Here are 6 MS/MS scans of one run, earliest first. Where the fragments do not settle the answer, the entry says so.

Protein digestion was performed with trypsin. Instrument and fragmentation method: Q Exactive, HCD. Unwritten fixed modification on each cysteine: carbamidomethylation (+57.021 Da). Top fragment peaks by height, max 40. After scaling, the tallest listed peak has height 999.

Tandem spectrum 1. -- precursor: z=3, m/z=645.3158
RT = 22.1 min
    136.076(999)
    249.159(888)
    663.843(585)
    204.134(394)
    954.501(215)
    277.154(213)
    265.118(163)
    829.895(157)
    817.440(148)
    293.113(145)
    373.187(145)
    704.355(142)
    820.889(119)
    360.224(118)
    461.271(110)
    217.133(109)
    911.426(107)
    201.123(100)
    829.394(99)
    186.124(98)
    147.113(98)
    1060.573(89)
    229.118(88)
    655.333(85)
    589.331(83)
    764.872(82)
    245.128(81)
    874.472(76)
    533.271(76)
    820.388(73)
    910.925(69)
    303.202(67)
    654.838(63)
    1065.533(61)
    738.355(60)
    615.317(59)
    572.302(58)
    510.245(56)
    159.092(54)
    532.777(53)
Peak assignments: {"imm. Y": 136.08, "a2": 249.16, "y12^2": 663.84, "y2": 204.13, "y9": 954.50, "b2": 277.15, "internal YE-CO": 265.12, "y15^2 13C": 829.90, "y8": 817.44, "internal YE": 293.11, "internal PFQ": 373.19, "y7": 704.36, "y15-H2O^2 13C": 820.89, "y4": 360.22, "y5": 461.27, "internal PF-CO": 217.13, "y16^2 13C": 911.43, "internal LD-CO": 201.12, "y15^2": 829.39, "y2-H2O": 186.12, "y1": 147.11, "internal LD": 229.12, "y12-NH3^2": 655.33, "y6": 589.33, "y14^2": 764.87, "internal PF": 245.13, "y10-NH3^2": 533.27, "y15-H2O^2": 820.39, "y16^2": 910.93, "y3": 303.20, "y12-H2O^2": 654.84, "y10-NH3": 1065.53, "internal PFQHLD": 738.36, "y11^2": 615.32, "y6-NH3": 572.30, "internal PFQH": 510.25, "y10-H2O^2": 532.78}
Peptide call: IYESDPFQHLDQTGVGK
Confidence: 75%

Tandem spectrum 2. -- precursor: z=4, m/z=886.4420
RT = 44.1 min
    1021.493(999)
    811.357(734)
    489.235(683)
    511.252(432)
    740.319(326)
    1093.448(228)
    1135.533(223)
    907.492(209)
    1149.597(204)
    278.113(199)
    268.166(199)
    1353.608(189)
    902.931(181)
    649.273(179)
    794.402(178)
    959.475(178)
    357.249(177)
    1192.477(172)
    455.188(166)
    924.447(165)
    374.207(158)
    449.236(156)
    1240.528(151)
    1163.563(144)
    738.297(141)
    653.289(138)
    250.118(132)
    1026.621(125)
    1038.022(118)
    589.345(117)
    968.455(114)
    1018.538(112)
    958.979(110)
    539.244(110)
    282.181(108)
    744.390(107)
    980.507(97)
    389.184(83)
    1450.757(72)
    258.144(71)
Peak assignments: {"y9": 1021.49, "y7": 811.36, "internal PLYD": 489.24, "y9^2": 511.25, "y6": 740.32, "y10": 1135.53, "b3": 268.17, "y8": 924.45, "internal PLY": 374.21, "y5": 653.29, "y4": 539.24, "internal PIA": 282.18, "internal LGS": 258.14}
Peptide call: GLPLYDLGSSTLGINRPFNNNYNPIASNNYDK selected as M+1
Confidence: 55%
Other candidates: GLPLYDLGSSTLGINRPFNN[Deamidated]NYNPIASNNYDK (10%); GLPLYDLGSSTLGINRPFN[Deamidated]NNYNPIASNNYDK (10%); GLPLYDLGSSTLGIN[Deamidated]RPFNNNYNPIASNNYDK (10%)
The extra dalton could be deamidation or an isotope peak.

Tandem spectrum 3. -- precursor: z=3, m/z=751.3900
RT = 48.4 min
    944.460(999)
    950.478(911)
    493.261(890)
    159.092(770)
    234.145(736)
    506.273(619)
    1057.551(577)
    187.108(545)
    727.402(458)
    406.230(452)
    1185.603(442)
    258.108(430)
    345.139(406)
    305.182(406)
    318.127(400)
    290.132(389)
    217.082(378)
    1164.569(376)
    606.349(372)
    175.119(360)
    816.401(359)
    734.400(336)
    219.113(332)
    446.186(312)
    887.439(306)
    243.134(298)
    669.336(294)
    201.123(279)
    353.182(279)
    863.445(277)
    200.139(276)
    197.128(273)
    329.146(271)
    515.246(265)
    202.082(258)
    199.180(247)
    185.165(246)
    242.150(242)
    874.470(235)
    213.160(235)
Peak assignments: {"y9": 950.48, "y5": 493.26, "y2": 234.15, "b2": 187.11, "b7": 727.40, "y4": 406.23, "internal AAD": 258.11, "internal SEQ": 345.14, "y3": 305.18, "y11": 1164.57, "y6": 606.35, "y7": 734.40, "y8": 863.45, "internal AAAD": 329.15, "b8": 874.47}
Peptide call: VSNAELLFAAADVSEQISTASK selected as M+1
Confidence: 99%

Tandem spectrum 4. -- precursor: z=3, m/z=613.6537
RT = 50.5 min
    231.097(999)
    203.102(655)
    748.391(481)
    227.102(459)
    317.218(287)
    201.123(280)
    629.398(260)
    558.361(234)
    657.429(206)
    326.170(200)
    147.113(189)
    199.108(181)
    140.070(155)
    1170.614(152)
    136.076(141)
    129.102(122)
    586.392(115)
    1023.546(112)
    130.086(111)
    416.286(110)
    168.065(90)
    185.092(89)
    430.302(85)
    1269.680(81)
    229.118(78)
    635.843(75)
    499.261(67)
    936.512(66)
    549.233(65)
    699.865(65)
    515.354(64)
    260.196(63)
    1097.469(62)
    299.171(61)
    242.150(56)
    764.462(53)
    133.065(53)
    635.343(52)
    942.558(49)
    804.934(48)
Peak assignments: {"b2": 231.10, "a2": 203.10, "y15^2": 748.39, "internal PE": 227.10, "y3": 317.22, "internal EV-CO": 201.12, "y7": 629.40, "y6": 558.36, "b3-H2O": 326.17, "y1": 147.11, "internal PE-CO": 199.11, "y12": 1170.61, "y1-H2O": 129.10, "y11": 1023.55, "y1-NH3": 130.09, "y4": 430.30, "y13": 1269.68, "internal EV": 229.12, "y13^2 13C": 635.84, "y15^3": 499.26, "y10": 936.51, "y14^2": 699.87, "y2": 260.20, "b10": 1097.47, "internal GAIG": 299.17, "internal IAG": 242.15, "y13^2": 635.34, "y16^2": 804.93}
Peptide call: TEIPEVFSGDIAGAIGLK with a sodium ion in place of a proton (+21.982 Da); the site is not settled
Confidence: 90%

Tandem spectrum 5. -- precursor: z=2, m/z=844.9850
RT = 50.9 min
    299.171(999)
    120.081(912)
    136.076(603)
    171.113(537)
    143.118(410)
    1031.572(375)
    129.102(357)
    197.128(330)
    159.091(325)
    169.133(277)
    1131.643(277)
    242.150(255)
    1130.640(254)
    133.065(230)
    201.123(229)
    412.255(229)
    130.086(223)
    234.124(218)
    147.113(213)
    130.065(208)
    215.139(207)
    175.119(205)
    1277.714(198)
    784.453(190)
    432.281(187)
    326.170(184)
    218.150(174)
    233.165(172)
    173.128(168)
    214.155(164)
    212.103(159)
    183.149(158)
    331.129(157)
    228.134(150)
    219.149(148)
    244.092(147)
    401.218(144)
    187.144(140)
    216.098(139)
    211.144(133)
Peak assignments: {"b3": 299.17, "imm. F": 120.08, "b2": 171.11, "a2": 143.12, "y10": 1031.57, "y1-H2O": 129.10, "internal LT-H2O": 197.13, "y11 13C": 1131.64, "internal LQ": 242.15, "y11": 1130.64, "y2-NH3": 201.12, "b4": 412.26, "y1-NH3": 130.09, "y1": 147.11, "internal LT": 215.14, "y12": 1277.71, "y4": 432.28, "y2": 218.15, "internal LQ-CO": 214.16, "internal LT-CO": 187.14}
Peptide call: GLQLFVN[Deamidated]GNSLLTIAK
Confidence: 80%
Other candidates: GLQLFVNGN[Deamidated]SLLTIAK (10%)
Localization is not certain.

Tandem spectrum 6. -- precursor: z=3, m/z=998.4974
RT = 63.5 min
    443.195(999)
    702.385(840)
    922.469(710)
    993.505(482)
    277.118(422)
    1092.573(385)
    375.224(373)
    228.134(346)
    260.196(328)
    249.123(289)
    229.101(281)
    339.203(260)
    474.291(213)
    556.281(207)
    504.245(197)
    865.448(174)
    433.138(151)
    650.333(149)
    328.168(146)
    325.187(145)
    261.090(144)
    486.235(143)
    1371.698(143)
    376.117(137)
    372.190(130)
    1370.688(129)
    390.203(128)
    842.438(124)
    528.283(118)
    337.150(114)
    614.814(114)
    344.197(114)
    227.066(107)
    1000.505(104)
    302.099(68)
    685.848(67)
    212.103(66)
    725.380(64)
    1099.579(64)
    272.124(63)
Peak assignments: {"internal PMVD": 443.20, "y6": 702.39, "y8": 922.47, "y9": 993.51, "b2": 277.12, "y10": 1092.57, "y3": 375.22, "internal IN": 228.13, "y2": 260.20, "a2": 249.12, "internal PM": 229.10, "internal PIQ": 339.20, "y4": 474.29, "internal PMVDI": 556.28, "b4": 504.25, "y7": 865.45, "internal PMV": 328.17, "internal INP": 325.19, "b4-H2O": 486.24, "b13 13C": 1371.70, "b3-H2O": 372.19, "b13": 1370.69, "b3": 390.20, "b7": 842.44, "b9": 1000.51, "internal NP": 212.10, "b10": 1099.58, "internal EAA": 272.12}
Peptide call: EFINPIQTGVEAAMQDGVVAGYPMVDIK selected as M+1
Confidence: 80%
Other candidates: EFINPIQTGVEAAMQ[Deamidated]DGVVAGYPMVDIK (15%)
The extra dalton could be deamidation or an isotope peak.